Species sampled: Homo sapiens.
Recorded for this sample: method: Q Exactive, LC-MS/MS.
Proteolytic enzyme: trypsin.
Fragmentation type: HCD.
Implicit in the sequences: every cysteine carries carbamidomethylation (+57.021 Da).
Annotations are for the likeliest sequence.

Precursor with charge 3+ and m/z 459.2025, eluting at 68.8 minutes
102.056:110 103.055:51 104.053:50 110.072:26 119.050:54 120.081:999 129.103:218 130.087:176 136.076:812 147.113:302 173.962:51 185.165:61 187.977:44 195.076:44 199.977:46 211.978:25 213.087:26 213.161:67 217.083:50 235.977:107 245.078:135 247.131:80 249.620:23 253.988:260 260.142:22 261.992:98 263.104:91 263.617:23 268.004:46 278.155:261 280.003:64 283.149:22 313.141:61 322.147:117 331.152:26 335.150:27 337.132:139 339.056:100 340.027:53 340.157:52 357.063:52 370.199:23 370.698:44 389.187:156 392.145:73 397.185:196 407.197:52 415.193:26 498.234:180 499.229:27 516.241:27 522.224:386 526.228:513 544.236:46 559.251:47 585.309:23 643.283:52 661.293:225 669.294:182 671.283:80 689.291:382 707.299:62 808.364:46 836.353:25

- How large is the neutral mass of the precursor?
  By the relation M = (m/z − 1.00728) × 3, M is 1374.586 Da.

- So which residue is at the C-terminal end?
  K = lysine.

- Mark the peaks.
  147.113: y1 +K, 278.155: y2 +M, 407.197: y3 +E, 522.224: y4 +D, 669.294: y5 +F, 335.150: y5++, 559.251: y8++ +REY, 415.193: b3 +EER, 544.236: b4 +E, 707.299: b5 +Y, 129.103: y1-H2O, 130.087: y1-NH3, 260.142: y2-H2O, 389.187: y3-H2O, 397.185: b3-H2O, 526.228: b4-H2O, 263.617: b4-H2O++, 689.291: b5-H2O, 836.353: b6-H2O, 102.056: a1, 516.241: a4, 217.083: int(DE-CO), 245.078: int(DE), 263.104: int(FD), 392.145: int(FDE), 104.053: imm. M, 120.081: imm. F, 136.076: imm. Y

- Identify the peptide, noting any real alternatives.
  EEREYFDEMK
ID confidence: 0.99

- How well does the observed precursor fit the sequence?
  The error is +6.9 ppm relative to the theoretical m/z of 459.1993.

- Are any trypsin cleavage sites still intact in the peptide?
  1 found, after R3.

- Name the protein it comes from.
  Sorting nexin-7 (SNX7, Q9UNH6), residues 213 to 222.

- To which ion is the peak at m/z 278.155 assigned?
  The ion observed at m/z 278.155 is y2. It represents the last 2 residues (MK), charge 1+.